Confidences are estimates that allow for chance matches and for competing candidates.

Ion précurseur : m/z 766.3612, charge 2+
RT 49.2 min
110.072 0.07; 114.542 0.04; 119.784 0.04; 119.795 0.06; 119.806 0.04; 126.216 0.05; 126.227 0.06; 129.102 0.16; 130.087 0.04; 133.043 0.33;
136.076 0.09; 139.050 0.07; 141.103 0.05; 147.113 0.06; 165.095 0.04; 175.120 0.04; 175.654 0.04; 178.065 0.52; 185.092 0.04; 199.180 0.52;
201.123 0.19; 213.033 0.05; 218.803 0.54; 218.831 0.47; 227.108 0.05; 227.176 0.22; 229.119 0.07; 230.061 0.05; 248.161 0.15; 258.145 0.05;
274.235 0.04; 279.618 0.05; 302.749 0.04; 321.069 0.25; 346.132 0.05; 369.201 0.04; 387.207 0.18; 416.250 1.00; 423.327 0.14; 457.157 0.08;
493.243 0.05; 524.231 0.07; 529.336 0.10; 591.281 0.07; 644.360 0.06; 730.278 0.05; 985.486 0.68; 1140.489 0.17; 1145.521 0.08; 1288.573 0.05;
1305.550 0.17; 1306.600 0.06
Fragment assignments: 129.102 (y1-H2O), 130.087 (y1-NH3), 133.043 (immonium C(cam)), 147.113 (y1), 199.180 (a2), 201.123 (DI-CO internal), 227.176 (b2), 229.119 (DI internal), 248.161 (y2), 321.069 (C[+57.0215]C[+57.0215] internal), 369.201 (b3-H2O), 387.207 (b3), 416.250 (y4), 457.157 (PEDD internal), 493.243 (y9^2), 529.336 (y5), 644.360 (y6), 985.486 (y9), 1145.521 (y10), 1305.550 (y11)
Proposed sequence: LIC[+57.0215]C[+57.0215]PEDDIPATK (99%)
Elemental formula: C64H106N16O23S2 | Theoretical neutral mass: 1530.7058 Da | Matched intensity: 58% | Bonds covered: 8 of 12 | Measured neutral mass: 1530.708 Da | Order not shown by the fragments: P5-D7, P10-A11

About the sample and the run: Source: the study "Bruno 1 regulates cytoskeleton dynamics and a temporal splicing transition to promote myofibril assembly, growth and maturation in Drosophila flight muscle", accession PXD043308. Sample organism: Drosophila melanogaster. Sample conditions: material: flight muscle. Cleavage enzyme: trypsin. Fragmentation by HCD; spectra measured on Q Exactive HF.